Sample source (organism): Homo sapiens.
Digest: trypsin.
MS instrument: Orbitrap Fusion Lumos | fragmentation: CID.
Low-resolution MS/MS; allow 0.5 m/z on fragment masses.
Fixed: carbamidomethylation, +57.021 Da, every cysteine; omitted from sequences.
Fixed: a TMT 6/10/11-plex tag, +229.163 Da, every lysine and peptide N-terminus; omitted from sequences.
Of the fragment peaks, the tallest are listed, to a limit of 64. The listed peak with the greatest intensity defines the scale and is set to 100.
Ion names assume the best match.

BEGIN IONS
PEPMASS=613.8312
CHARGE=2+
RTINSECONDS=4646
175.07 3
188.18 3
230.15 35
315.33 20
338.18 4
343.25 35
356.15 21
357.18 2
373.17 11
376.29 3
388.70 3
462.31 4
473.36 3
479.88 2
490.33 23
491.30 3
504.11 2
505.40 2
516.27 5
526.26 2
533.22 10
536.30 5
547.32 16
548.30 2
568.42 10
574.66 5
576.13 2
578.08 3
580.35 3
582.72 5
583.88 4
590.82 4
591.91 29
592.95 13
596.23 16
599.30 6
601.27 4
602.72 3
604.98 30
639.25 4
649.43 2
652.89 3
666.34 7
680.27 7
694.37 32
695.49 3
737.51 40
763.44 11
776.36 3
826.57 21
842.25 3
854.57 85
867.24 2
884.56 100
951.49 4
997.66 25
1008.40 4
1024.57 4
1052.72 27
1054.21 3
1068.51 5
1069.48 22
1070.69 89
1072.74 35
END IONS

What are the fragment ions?
175.07  y1
373.17  y3
533.22  y4
680.27  y5
737.51  y6
884.56  y7
343.25  b1
490.33  b2
547.32  b3
694.37  b4
854.57  b5
951.49  b6
1052.72  b7
356.15  y3-17
516.27  y4-17
315.33  a1
462.31  a2
1024.57  a7
604.98  p-18^2+
357.18  y3-17 isotope
491.30  b2 isotope
548.30  b3 isotope
695.49  b4 isotope

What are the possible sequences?
LFGFCPTR (99%)

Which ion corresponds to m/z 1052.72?
The peak at m/z 1052.72 is b7: the first 7 residues (LFGFCPT), charge 1+.